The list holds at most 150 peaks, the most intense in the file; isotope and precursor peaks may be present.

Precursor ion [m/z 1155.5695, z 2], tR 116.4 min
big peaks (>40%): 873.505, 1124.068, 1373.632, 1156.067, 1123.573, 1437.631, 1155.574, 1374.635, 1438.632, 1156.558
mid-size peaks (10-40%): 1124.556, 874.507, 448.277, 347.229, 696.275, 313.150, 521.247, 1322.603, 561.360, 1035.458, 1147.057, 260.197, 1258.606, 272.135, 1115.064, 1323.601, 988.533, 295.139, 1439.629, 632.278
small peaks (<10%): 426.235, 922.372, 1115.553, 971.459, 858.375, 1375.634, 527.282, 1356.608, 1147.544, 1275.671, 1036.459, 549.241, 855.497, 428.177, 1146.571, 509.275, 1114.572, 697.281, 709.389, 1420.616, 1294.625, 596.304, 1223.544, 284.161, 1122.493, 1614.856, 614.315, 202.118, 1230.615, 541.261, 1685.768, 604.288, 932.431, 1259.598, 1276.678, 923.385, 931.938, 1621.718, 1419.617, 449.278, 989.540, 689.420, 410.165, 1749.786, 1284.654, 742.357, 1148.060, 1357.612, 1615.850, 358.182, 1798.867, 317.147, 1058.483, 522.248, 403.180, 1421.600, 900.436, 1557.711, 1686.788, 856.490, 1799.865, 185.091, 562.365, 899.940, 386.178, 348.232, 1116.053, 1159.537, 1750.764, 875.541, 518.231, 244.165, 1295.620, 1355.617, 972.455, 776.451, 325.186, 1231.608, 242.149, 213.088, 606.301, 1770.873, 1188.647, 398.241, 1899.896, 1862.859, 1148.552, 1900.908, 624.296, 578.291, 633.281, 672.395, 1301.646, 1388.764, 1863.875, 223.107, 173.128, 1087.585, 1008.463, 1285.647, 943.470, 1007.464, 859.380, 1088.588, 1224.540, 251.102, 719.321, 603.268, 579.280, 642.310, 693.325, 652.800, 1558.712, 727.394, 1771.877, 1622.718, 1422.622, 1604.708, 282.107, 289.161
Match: RDNYM(+15.99)PEISTVDPSQLTSIK
P(correct): 0.99
Chemical formula: C98H160N26O36S
Explained intensity: 80%
Bond coverage: 16 of 19
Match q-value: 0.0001
Protein match: Small ribosomal subunit protein eS17 (rps-17, O01692)
Location: 81-100
Species: Caenorhabditis elegans
Neutral mass: 2309.124 Da
Order not fixed by the main ion series: R1-D2, P6-E7, I19-K20
Assigned peaks: 873.505 = y8, 1124.068 = p-CH4SO(2+)+i, 1373.632 = b12-CH4SO, 1156.067 = p(2+)+i, 1123.573 = p-CH4SO(2+), 1437.631 = b12, 1155.574 = p(2+), 1374.635 = b12-CH4SO+i, 1438.632 = b12+i, 874.507 = y8+i, 448.277 = y4, 347.229 = y3, 696.275 = b5, 313.150 = int PSQ, 521.247 = a4, 1322.603 = b11, 561.360 = y5, 1035.458 = b8, 1147.057 = p-NH3(2+), 260.197 = y2, 1258.606 = b11-CH4SO, 272.135 = b2, 1323.601 = b11+i, 988.533 = y9, 295.139 = int PSQ-H2O, 1439.629 = b12+2i, 632.278 = b5-CH4SO, 426.235 = int PSQL, 922.372 = b7, 971.459 = b8-CH4SO, 858.375 = b7-CH4SO, 1375.634 = b12-CH4SO+2i, 527.282 = int PSQLT, 1275.671 = y12, 1036.459 = b8+i, 549.241 = b4, 855.497 = y8-H2O, 428.177 = int DPSQ, 1146.571 = p-H2O(2+), 697.281 = b5+i, 1420.616 = b12-NH3, 1223.544 = b10, 1122.493 = b9, 1614.856 = y15, 614.315 = int PSQLTS, 1685.768 = b15-CH4SO, 1259.598 = b11-CH4SO+i, 1276.678 = y12+i, 931.938 = b16(2+), 1621.718 = b14, 1419.617 = b12-H2O, 449.278 = y4+i, 989.540 = y9+i, 689.420 = y6, 1749.786 = b15, 1615.850 = y15+i, 358.182 = a3, 1798.867 = b16-CH4SO, 1058.483 = b9-CH4SO, 522.248 = a4+i, 403.180 = int STVD, 1557.711 = b14-CH4SO, 1799.865 = b16-CH4SO+i, 185.091 = int PS, 562.365 = y5+i, 386.178 = b3, 348.232 = y3+i, 1159.537 = b10-CH4SO, 972.455 = b8-CH4SO+i, 776.451 = y7, 242.149 = int QL, 213.088 = int DP, 1188.647 = y11, 1862.859 = b16, 633.281 = b5-CH4SO+i, 672.395 = y6-NH3, 1388.764 = y13, 1863.875 = b16+i, 1008.463 = a8+i, 1007.464 = a8, 859.380 = b7-CH4SO+i, 1224.540 = b10+i, 719.321 = b12(2+), 603.268 = b10-H2O(2+), 652.800 = b11-H2O(2+), 1558.712 = b14-CH4SO+i, 1622.718 = b14+i

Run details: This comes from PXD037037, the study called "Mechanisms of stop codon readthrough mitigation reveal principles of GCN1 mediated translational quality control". Species in the dataset: Caenorhabditis elegans and Homo sapiens. The digesting enzyme was trypsin. The peptide ions were fragmented by HCD; the mass spectrometer was Q Exactive HF.